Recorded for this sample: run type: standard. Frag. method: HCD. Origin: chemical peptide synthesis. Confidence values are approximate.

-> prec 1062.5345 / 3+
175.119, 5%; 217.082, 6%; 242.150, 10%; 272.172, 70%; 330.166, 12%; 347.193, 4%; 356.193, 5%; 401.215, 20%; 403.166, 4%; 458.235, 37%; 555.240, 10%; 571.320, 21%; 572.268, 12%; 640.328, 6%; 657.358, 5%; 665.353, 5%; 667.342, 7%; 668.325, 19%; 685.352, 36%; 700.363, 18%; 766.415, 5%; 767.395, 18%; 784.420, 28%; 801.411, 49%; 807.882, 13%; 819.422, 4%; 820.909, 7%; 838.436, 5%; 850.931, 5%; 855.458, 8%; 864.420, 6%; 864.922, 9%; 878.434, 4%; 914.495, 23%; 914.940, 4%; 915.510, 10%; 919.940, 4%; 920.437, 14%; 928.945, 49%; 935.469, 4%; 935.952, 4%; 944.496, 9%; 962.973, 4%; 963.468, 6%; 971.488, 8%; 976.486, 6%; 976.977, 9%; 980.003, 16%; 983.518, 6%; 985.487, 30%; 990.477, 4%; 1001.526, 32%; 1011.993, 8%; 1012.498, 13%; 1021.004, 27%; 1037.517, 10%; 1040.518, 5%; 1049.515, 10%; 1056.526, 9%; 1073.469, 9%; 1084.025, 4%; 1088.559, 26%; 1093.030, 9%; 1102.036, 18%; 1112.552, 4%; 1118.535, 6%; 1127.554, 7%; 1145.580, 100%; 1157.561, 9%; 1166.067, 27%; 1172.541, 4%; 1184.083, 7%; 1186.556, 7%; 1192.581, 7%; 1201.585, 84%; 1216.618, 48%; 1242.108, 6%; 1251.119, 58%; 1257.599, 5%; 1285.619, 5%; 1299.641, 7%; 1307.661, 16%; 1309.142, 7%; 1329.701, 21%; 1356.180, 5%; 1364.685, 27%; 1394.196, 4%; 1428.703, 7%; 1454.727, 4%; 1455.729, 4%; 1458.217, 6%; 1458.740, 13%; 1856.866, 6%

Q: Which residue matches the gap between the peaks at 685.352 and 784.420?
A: The residue matching the gap of 99.068 is valine (V), residue mass 99.068.

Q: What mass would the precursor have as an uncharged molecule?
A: It is 3184.582 Da, since (m/z − 1.00728) × 3 gives that value.

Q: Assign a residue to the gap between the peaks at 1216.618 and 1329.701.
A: The step is 113.083; leucine or isoleucine (L/I) has residue mass 113.084 and matches it.

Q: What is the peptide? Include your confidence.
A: TDLQNLVAQEDARC(cam)LELAGSSITELGEPR 99%

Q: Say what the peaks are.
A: {"y1 +R": 175.119, "y2 +P": 272.172, "y3 +E": 401.215, "y4 +G": 458.235, "y5 +L": 571.320, "y6 +E": 700.363, "y7 +T": 801.411, "y8 +I": 914.495, "y9 +S": 1001.526, "y10 +S": 1088.559, "y11 +G": 1145.580, "y12 +A": 1216.618, "y13 +L": 1329.701, "y13++": 665.353, "y14 +E": 1458.740, "y18++": 980.003, "y19++ +D": 1037.517, "y20++ +E": 1102.036, "y21++ +Q": 1166.067, "y22++ +A": 1201.585, "y23++ +V": 1251.119, "y24++ +L": 1307.661, "y26++ +QN": 1428.703, "b2 +TD": 217.082, "b3 +L": 330.166, "b5 +QN": 572.268, "b6 +L": 685.352, "b7 +V": 784.420, "b8 +A": 855.458, "b9 +Q": 983.518, "b10 +E": 1112.552, "b13 +DAR": 1454.727, "b14++ +C(cam)": 807.882, "b15++ +L": 864.420, "b16 +E": 1856.866, "b16++": 928.945, "b17++ +L": 985.487, "b18++ +A": 1021.004, "b19++ +G": 1049.515, "b20++ +S": 1093.030, "b25++": 1364.685, "y18-NH3++": 971.488, "y21-NH3++": 1157.561, "y22-H2O++": 1192.581, "y23-H2O++": 1242.108, "b5-NH3": 555.240, "b6-H2O": 667.342, "b6-NH3": 668.325, "b7-H2O": 766.415, "b7-NH3": 767.395, "b8-NH3": 838.436, "b16-H2O++": 919.940, "b16-NH3++": 920.437, "b17-H2O++": 976.486, "b17-NH3++": 976.977, "b18-H2O++": 1011.993, "b18-NH3++": 1012.498, "b19-H2O++": 1040.518, "b20-H2O++": 1084.025, "b22-H2O++": 1184.083, "a6": 657.358, "precursor-H2O+++": 1056.526, "int. LQ": 242.150, "int. LQN": 356.193, "int. C(cam)LE": 403.166, "b15++ 13C": 864.922, "b13 13C": 1455.729}